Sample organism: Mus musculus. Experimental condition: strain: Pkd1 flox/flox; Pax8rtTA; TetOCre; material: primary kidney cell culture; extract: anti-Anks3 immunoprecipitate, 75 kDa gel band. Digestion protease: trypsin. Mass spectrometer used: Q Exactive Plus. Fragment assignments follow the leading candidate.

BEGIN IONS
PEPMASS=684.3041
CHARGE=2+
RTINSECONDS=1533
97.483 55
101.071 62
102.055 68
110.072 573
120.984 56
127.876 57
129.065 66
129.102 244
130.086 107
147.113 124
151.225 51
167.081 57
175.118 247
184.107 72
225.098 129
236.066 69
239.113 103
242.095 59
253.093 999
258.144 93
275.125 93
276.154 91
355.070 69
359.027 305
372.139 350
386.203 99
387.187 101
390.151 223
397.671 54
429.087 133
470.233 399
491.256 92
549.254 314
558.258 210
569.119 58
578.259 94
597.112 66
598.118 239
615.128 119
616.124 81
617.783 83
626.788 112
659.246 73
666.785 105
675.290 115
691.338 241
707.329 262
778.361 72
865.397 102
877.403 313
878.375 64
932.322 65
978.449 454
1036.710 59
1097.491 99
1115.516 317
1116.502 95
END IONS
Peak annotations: 147.113 = y1 +K, 276.154 = y2 +E, 578.259 = y4 +C[+71.0371]Q, 691.338 = y5 +L, 877.403 = y7 +AD, 978.449 = y8 +T, 1115.516 = y9 +H, 558.258 = y9++, 626.788 = y10++ +H, 253.093 = b2 +DH, 390.151 = b3 +H, 129.102 = y1-H2O, 130.086 = y1-NH3, 258.144 = y2-H2O, 386.203 = y3-H2O, 387.187 = y3-NH3, 1097.491 = y9-H2O, 549.254 = y9-H2O++, 617.783 = y10-H2O++, 372.139 = b3-H2O, 659.246 = b6-H2O, 225.098 = a2, 675.290 = precursor-H2O++, 239.113 = int HT, 275.125 = int HH, 101.071 = Q immonium, 102.055 = E immonium, 110.072 = H immonium
Match: DHHTADLC[+71.0371]QEK (fair, 75%); alternatively anything else (speculative, 25%)
Observed mass: 1366.594 Da